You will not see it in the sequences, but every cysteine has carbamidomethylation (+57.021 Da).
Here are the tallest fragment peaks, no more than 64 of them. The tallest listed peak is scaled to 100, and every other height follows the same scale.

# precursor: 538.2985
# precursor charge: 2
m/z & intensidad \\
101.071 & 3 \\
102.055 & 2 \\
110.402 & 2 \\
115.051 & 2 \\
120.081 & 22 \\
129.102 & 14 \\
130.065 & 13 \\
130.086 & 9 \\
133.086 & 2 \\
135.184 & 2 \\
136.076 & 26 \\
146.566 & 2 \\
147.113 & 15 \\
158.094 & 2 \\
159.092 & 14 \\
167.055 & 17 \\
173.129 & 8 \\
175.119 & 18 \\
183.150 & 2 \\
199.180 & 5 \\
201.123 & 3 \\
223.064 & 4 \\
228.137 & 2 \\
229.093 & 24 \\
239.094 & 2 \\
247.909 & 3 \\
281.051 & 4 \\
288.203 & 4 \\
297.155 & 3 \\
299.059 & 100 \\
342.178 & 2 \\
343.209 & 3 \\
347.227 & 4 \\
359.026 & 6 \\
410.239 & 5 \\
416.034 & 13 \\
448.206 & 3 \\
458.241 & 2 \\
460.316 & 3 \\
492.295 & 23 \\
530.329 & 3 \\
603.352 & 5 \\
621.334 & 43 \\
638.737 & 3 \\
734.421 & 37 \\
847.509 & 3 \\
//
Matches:
1. GGNLLEGFLR | 99%
Modifications: none | Calculated mass: 1074.5822 Da | Error: +0.2 ppm | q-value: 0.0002 | From protein: Dynein heavy chain, putative (Tb08.28L1.260, Q57YY8) | Position in protein: 144-153 | Protein's organism: Trypanosoma brucei | Residues the ladder does not order: G7-F8
Annotated peaks: 102.06 -> immonium E, 115.05 -> b2, 120.08 -> immonium F, 158.09 -> y1-NH3, 175.12 -> y1, 229.09 -> b3, 288.20 -> y2, 342.18 -> b4, 492.30 -> y4, 621.33 -> y5, 734.42 -> y6, 847.51 -> y7

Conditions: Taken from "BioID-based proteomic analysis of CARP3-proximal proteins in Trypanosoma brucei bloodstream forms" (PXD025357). Source species: Trypanosoma brucei. Recorded for this sample: material: cells; time: bloodstream form. The proteins were cleaved with trypsin. Run on Q Exactive. Where isotope peaks gave a fragment's charge, it was converted to its singly charged m/z.